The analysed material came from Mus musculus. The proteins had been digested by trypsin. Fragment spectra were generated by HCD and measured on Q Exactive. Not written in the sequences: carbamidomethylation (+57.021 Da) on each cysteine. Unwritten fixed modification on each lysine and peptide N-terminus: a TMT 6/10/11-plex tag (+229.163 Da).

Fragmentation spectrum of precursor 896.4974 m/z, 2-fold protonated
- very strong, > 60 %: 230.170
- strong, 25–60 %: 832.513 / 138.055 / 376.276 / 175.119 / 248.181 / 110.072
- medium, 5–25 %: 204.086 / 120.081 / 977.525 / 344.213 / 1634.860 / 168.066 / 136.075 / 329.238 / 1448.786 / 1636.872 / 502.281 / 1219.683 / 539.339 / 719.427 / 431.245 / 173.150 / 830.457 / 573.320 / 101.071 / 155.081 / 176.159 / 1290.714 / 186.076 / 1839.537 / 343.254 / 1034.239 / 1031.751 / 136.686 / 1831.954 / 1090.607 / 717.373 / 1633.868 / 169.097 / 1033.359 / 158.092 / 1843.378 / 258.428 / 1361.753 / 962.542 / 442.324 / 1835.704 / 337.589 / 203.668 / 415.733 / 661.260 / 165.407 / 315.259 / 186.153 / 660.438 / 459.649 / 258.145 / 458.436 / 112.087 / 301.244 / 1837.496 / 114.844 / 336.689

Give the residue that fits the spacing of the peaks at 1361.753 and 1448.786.
The distance between the peaks is 87.033, which fits the residue mass of serine (S), 87.032.

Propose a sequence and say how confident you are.
- NSAASGLFIQAIQSR (prob. 99%)

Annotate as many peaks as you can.
175.119 y1 | 962.542 y8 | 1219.683 y11 | 1290.714 y12 | 1361.753 y13 | 1448.786 y14 | 344.213 b1 | 431.245 b2 | 502.281 b3 | 573.320 b4 | 717.373 b6 | 830.457 b7 | 977.525 b8 | 1090.607 b9 | 158.092 y1-NH3 | 258.145 internal SGL | 101.071 imm(Q) | 112.087 imm(R-NH3) | 120.081 imm(F) | 230.170 whole tag

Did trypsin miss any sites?
No, none.

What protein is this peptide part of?
Huntingtin (Htt, P42859), residues 1925 to 1939.

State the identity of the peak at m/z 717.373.
The identity of the m/z 717.373 peak is b6: the first 6 residues (NSAASG), charge 1+.

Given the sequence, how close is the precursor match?
Error in ppm: -2.2 (calculated m/z 896.4994).